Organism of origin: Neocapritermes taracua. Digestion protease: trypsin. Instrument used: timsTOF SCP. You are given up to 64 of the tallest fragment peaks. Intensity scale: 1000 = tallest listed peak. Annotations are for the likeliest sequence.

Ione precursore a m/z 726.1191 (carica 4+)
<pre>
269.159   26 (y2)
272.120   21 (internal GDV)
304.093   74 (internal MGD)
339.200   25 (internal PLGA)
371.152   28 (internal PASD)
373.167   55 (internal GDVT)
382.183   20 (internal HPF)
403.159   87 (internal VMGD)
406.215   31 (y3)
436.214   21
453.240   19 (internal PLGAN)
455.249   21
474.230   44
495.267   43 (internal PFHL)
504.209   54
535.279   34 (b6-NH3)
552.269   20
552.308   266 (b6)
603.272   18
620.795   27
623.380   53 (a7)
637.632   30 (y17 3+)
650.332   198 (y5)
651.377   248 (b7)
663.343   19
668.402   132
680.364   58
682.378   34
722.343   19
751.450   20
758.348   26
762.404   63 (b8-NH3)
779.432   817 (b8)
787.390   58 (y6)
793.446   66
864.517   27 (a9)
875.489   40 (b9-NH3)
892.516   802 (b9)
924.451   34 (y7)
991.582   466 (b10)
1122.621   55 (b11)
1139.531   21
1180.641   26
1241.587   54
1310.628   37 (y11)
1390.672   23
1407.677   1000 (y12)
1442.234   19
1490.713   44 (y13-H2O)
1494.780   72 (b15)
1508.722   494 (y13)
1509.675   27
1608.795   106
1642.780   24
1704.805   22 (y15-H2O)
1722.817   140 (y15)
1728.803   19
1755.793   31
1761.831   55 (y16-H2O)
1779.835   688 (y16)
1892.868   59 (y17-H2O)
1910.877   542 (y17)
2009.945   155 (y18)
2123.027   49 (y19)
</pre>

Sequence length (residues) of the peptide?
Residues: 27.

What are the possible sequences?
VPLGANVQIVMGDVTPASDLHHPFHLH
Probability correct: 99%
Other possibilities: none found